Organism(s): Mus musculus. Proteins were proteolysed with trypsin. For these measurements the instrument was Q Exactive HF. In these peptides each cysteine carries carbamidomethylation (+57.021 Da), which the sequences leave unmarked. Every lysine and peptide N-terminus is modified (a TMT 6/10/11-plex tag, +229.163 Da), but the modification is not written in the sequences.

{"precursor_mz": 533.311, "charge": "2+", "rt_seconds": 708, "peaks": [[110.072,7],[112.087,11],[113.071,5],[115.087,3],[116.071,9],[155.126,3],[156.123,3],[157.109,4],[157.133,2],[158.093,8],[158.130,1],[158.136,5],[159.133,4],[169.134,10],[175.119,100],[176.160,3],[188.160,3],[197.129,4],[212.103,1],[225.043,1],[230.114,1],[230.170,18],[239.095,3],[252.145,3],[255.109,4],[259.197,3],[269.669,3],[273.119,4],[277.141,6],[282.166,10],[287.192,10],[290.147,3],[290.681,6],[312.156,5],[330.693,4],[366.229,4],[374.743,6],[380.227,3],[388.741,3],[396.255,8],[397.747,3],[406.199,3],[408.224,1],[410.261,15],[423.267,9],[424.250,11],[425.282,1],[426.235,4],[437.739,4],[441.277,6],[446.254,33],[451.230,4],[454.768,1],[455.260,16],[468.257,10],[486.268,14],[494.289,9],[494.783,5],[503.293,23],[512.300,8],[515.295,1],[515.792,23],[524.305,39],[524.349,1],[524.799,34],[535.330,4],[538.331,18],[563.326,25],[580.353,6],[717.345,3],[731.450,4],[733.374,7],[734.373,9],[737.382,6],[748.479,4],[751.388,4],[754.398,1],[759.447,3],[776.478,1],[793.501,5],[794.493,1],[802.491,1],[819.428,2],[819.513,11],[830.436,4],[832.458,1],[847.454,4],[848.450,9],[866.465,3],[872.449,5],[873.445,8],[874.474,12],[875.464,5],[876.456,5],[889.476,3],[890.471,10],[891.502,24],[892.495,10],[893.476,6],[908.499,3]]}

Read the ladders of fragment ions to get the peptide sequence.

The precursor has m/z 533.311 and charge 2+, which gives a neutral mass of 1064.607 Da.

y ladder, starting at 19.018 for water plus a proton, read from the C-terminus:
y1 175.119: +156.101 = R
y2 290.147: +115.028 = D
y4 486.268: +196.121 = tentatively P + V, order unknown
Spacing between the final y ion and MH+: 579.35 = a gap, left open

b series | from N-terminus | start H+ (1.007):
b1 287.192: +286.185 = G with the terminal +229.16
b2 424.250: +137.058 = H
b3 580.353: +156.103 = R
b5 776.478: +196.125 = tentatively P + V, order unknown
b6 891.502: +115.024 = D
Step from the final b ion to the whole peptide (MH+ - H2O): 156.10 = R

These steps get as far as GHR<gap 196.125>DR, leaving the gaps open.

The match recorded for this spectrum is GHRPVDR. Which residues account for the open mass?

196.125 = PV (calculated 196.121)
The whole peptide comes to 1064.604 Da, against 1064.607 measured.

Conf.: fairly high
Peak identities: y1 +R = 175.119; y2 +D = 290.147; y4 +PV = 486.268; b1 +G = 287.192; b2 +H = 424.250; b3 +R = 580.353; b5 +PV = 776.478; b5++ = 388.741; b6 +D = 891.502; b6++ = 446.254; y1-H2O = 157.109; y1-NH3 = 158.093; y2-NH3 = 273.119; y4-H2O = 468.257; b3-NH3 = 563.326; b4-NH3++ = 330.693; b5-NH3 = 759.447; b5-NH3++ = 380.227; b6-NH3 = 874.474; b6-NH3++ = 437.739; a1 = 259.197; a2 = 396.255; a5 = 748.479; precursor-H2O++ = 524.305; precursor-NH3++ = 524.799; internal-PV-CO = 169.134; internal-PV = 197.129; internal-PVD = 312.156; immonium H = 110.072; immonium R-NH3 = 112.087; intact tag = 230.170